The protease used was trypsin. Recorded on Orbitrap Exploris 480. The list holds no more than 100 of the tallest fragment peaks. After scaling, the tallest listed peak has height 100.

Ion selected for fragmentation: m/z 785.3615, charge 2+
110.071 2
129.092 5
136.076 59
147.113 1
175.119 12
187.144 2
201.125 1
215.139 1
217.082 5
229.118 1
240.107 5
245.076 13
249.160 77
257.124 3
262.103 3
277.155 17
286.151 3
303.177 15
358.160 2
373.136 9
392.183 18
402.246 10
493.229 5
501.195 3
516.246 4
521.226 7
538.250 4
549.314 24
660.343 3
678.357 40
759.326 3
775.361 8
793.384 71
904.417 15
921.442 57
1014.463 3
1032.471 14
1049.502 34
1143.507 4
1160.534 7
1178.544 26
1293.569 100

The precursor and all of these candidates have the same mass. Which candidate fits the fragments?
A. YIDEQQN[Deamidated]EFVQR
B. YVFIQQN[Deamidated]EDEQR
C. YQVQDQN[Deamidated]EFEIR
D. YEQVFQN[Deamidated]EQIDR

Answer: A

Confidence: 99%
Peak annotations: 175.12 [y_1]; 303.18 [y_2]; 402.25 [y_3]; 549.31 [y_4]; 678.36 [y_5]; 793.38 [y_6]; 921.44 [y_7]; 1049.50 [y_8]; 1178.54 [y_9]; 1293.57 [y_10]; 277.16 [b_2]; 392.18 [b_3]; 521.23 [b_4]; 286.15 [y_2-NH3]; 660.34 [y_5-H2O]; 904.42 [y_7-NH3]; 1032.47 [y_8-NH3]; 516.25 [y_8-H2O++]; 1160.53 [y_9-H2O]; 759.33 [b_6-H2O]; 249.16 [a_2]; 493.23 [a_4]; 201.13 [int(ID-CO)]; 217.08 [int(DE-CO)]; 229.12 [int(ID)]; 245.08 [int(DE)]; 257.12 [int(QQ)]; 358.16 [int(IDE)]; 373.14 [int(DEQ)]; 501.20 [int(DEQQ)]; 136.08 [imm(Y)]